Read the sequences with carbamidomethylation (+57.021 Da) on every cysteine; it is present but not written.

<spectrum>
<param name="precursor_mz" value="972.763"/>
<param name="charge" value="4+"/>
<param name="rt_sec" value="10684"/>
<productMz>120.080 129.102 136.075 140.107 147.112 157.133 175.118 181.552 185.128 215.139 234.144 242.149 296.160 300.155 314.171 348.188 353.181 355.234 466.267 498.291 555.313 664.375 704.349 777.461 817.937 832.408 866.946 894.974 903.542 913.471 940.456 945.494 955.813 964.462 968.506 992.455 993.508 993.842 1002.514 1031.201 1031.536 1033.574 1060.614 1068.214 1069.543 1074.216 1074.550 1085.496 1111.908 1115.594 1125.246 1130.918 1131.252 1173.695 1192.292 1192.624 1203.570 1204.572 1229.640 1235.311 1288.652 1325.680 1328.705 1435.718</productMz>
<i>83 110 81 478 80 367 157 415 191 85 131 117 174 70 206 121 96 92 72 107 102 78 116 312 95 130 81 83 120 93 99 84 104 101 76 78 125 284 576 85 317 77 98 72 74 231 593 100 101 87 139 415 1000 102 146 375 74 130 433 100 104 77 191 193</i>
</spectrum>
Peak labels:
- y1, 147.112
- y2, 234.144
- y3, 348.188
- y15(2+), 817.937
- y26(3+), 955.813
- y27(3+), 993.508
- y28(3+), 1031.201
- y29(3+), 1074.216
- y30(3+), 1111.908
- y31(3+), 1130.918
- y32(3+), 1192.292
- y33(3+), 1235.311
- b2, 185.128
- b3, 314.171
- b4, 498.291
- b5, 555.313
- y1-H2O, 129.102
- y16-NH3(2+), 866.946
- b3-H2O, 296.160
- a2, 157.133
- precursor-NH3(4+), 968.506
- int. GIE, 300.155
- int. K(+56.03)GI, 355.234
- y27(3+) 13C, 993.842
- y29(3+) 13C, 1074.550
- y31(3+) 13C, 1131.252
- y32(3+) 13C, 1192.624
Putative peptide: ALEK(+56.03)GIEILTDMSRPVELSDRETLLNSATTSLNSK - 40%
Precursor neutral mass: 3887.023 Da

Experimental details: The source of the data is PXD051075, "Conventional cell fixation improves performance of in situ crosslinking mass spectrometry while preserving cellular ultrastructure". The study covers Escherichia coli and Homo sapiens. Sample details: strain: A549; material: cells; treatment: 4% formaldehyde fixation; dose: 1 mM labeling reagent; time: 30 min labeling; medium: Ham's F-12K with 10% FBS. The digest was prepared with trypsin. Recorded with HCD fragmentation (instrument: Orbitrap Eclipse).